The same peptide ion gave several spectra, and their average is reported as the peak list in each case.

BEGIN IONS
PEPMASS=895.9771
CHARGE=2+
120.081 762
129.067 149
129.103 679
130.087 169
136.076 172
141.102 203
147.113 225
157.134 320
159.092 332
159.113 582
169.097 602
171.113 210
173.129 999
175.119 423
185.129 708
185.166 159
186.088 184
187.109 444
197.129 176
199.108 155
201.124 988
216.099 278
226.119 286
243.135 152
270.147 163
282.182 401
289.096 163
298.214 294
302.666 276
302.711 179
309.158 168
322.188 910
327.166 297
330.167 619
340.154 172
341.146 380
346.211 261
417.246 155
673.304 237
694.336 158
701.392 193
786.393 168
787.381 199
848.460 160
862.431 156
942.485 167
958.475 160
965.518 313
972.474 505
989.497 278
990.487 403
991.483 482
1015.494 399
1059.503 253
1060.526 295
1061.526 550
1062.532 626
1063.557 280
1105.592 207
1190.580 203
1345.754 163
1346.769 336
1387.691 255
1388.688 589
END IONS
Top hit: IAIVNM(+43.99)GSLFQQVAQK
Assignment confidence: fairly high
Elemental formula: C79H131N21O24S; Monoisotopic mass: 1789.9397 Da; Explained intensity: 18%; Cleavages seen: 7 of 15; Protein: Chaperone protein Skp (skp, P0AEU7)
Explained peaks:
mz,ion
147.113,y1
346.211,y3
701.392,y6
848.460,y7
1105.592,y10
185.129,b2
298.214,b3
129.103,y1-H2O
130.087,y1-NH3
157.134,a2
120.081,F immonium

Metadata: The sample was obtained from Escherichia coli. Frag. method: HCD.